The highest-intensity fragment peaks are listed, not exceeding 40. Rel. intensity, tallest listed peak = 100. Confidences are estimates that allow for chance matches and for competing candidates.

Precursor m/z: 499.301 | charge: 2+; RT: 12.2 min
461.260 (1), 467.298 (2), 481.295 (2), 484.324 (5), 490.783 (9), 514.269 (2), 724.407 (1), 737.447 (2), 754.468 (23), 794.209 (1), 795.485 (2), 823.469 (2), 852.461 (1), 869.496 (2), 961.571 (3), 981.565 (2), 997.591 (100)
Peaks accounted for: 484.324 (y_4) | 754.468 (y_6 +NR) | 869.496 (y_7 +D) | 514.269 (b_4) | 724.407 (b_6 +PL) | 823.469 (b_7 +V) | 467.298 (y_4-NH3) | 737.447 (y_6-NH3) | 852.461 (y_7-NH3) | 795.485 (a_7) | 490.783 (p-NH3²⁺) | 997.591 (p)
Putative peptide: KDNRPLVR
Conf.: secure
Formula: C42H76N16O12
Matched intensity: 95%
Backbone bonds with an ion: 5 of 7
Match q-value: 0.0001
Neutral mass: 996.587 Da
Order taken from the database: N3-R4, P5-L6

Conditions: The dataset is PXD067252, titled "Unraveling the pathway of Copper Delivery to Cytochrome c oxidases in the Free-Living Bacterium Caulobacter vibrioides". Sample from Caulobacter vibrioides NA1000. Sample details: strain: NA1000; material: whole cells. The proteins underwent trypsin digestion. Run on timsTOF Pro.